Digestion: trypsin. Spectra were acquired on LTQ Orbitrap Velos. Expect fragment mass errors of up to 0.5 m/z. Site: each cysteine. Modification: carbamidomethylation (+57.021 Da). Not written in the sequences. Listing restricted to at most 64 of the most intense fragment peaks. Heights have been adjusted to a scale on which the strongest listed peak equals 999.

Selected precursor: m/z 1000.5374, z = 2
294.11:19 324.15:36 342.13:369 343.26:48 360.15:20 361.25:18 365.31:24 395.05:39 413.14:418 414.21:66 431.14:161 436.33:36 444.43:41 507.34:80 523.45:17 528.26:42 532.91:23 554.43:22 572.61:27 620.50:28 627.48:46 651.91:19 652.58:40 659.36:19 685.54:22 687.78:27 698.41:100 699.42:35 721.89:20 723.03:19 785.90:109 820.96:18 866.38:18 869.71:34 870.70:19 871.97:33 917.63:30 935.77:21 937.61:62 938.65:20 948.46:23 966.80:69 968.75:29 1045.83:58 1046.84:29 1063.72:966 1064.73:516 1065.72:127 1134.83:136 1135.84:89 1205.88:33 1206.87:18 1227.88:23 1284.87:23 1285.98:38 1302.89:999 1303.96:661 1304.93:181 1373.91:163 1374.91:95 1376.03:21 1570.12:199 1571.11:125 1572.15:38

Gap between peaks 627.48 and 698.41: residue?
Taking the difference yields 70.93, in agreement with alanine (A), residue mass 71.04.

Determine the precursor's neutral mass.
1999.060 Da, where the mass equals 2 times (m/z − 1.00728).

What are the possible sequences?
[Acetyl]-SETAPVAPAAPPPAEKTPVK, 99%

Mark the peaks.
1302.89: y(13)+; 1063.72: y(10)+; 1303.96: y(13)+ M+1; 1064.73: y(10)+ M+1; 413.14: b(4)-H2O+; 342.13: b(3)-H2O+; 1570.12: y(16)+; 1373.91: y(14)+; 431.14: b(4)+; 1134.83: y(11)+; 1571.11: y(16)+ M+1; 785.90: y(16)++; 698.41: b(7)+; 1374.91: y(14)+ M+1; 1135.84: y(11)+ M+1; 966.80: y(9)+; 414.21: b(4)-H2O+ M+1; 937.61: b(10)+; 1045.83: y(10)-H2O+; 627.48: b(6)+; 528.26: b(5)+; 444.43: y(4)+; 1285.98: y(13)-NH3+; 699.42: b(7)+ M+1; 869.71: y(8)+; 1205.88: y(12)+; 572.61: y(5)+; 687.78: y(14)++; 1284.87: y(13)-H2O+; 554.43: y(5)-H2O+; 938.65: b(10)+ M+1; 870.70: y(8)+ M+1; 1206.87: y(12)+ M+1

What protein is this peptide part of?
Uncharacterized protein (JEQ12_010686, A0A6P3T3Z3), residues 2 to 21.

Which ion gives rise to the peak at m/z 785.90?
The m/z 785.90 peak is y(16)++, meaning the last 16 residues (PVAPAAPPPAEKTPVK), charge 2+.